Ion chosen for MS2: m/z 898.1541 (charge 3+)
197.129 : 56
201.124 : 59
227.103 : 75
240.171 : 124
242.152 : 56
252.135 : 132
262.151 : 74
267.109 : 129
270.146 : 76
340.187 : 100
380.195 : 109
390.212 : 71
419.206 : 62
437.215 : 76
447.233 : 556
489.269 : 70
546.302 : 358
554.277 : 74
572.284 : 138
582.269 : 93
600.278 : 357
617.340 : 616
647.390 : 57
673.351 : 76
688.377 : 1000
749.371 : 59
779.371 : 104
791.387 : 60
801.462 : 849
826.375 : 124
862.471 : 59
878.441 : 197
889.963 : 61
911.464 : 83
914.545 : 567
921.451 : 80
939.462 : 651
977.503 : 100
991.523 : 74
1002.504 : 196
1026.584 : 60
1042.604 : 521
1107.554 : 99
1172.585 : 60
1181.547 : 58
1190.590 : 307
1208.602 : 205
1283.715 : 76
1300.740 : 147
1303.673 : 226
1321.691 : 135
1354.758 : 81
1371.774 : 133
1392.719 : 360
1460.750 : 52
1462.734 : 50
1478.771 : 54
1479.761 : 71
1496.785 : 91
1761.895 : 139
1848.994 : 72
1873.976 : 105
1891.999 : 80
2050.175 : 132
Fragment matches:
* 262.151 = y2+ +SR
* 390.212 = y3+ +Q
* 447.233 = y4+ +G
* 546.302 = y5+ +V
* 617.340 = y6+ +A
* 688.377 = y7+ +A
* 801.462 = y8+ +L
* 914.545 = y9+ +L
* 1042.604 = y10+ +Q
* 1300.740 = y12+ +SK(carb)
* 1371.774 = y13+ +A
* 267.109 = b2+ +EH
* 380.195 = b3+ +L
* 437.215 = b4+ +G
* 600.278 = b5+ +Y
* 826.375 = b7+ +PE
* 939.462 = b8+ +L
* 1107.554 = b10+ +PA
* 554.277 = b10++
* 1208.602 = b11+ +T
* 1321.691 = b12+ +I
* 1392.719 = b13+ +A
* 1479.761 = b14+ +S
* 889.963 = b16++ +K(carb)Q
* 1891.999 = b17+ +L
* 1283.715 = y12-NH3+
* 1354.758 = y13-NH3+
* 419.206 = b4-H2O+
* 582.269 = b5-H2O+
* 921.451 = b8-H2O+
* 1190.590 = b11-H2O+
* 1303.673 = b12-H2O+
* 1761.895 = b16-NH3+
* 1873.976 = b17-H2O+
* 572.284 = a5+
* 911.464 = a8+
* 227.103 = internal PE
* 242.152 = internal QL
* 252.135 = internal PAT-H2O
* 270.146 = internal PAT
* 340.187 = internal PEL
Proposed peptides:
1. EHLGYPELPATIASK(carb)QLLAAVGQSR 90%
Chemical formula: C119H194N34O37 | Calculated monoisotopic mass: 2691.4344 Da | Mass error: +2.2 ppm | Intensity explained: 83% | Backbone bonds with an ion: 20 of 24 | Measured neutral mass: 2691.440 Da | Residues whose order the peaks leave open: E1-H2, P6-E7, P9-A10, S24-R25

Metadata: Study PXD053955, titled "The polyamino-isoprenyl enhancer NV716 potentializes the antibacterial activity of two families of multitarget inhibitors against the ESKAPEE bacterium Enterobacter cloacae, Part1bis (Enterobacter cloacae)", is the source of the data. In terms of species, the sample is from Enterobacter cloacae. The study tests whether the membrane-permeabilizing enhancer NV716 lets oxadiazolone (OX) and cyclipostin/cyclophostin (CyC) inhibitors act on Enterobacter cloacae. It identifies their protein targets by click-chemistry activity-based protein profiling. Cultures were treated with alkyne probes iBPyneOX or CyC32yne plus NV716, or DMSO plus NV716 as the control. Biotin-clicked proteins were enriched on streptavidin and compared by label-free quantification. Sample details: strain: ATCC 23355; material: cell lysate; extract: streptavidin enrichment of click-labelled proteins. Proteolysis was carried out with trypsin. The data come from Q Exactive Plus. Note that fragments of known charge are reported as if singly charged.